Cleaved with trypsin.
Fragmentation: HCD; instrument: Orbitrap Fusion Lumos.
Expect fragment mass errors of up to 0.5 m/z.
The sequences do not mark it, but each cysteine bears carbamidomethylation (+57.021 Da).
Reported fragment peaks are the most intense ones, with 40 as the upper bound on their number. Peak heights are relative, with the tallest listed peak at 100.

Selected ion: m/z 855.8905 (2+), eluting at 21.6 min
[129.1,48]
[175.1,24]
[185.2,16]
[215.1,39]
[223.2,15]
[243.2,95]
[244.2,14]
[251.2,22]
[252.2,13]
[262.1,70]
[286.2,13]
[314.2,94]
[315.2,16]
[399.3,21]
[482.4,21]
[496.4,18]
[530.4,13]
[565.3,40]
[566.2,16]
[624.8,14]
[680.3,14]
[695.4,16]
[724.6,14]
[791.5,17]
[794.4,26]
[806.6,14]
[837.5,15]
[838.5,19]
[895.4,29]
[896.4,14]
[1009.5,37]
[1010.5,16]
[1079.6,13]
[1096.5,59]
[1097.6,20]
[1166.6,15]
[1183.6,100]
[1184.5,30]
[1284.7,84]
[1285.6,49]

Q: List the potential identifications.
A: LEALTSSNTNDTSDSR, probability 99%

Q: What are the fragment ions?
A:
mz,ion
175.1,y1
262.1,y2
565.3,y5
680.3,y6
794.4,y7
895.4,y8
1009.5,y9
1096.5,y10
1183.6,y11
1284.7,y12
243.2,b2
314.2,b3
496.4,y9-18(2+)
1166.6,y11-17
215.1,a2
286.2,a3
399.3,a4
566.2,y5 isotope
896.4,y8 isotope
1010.5,y9 isotope
1097.6,y10 isotope
1184.5,y11 isotope
1285.6,y12 isotope

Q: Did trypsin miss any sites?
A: Missed cleavages: none.

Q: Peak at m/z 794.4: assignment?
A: m/z 794.4: y7, the last 7 residues (NDTSDSR), charge 1+.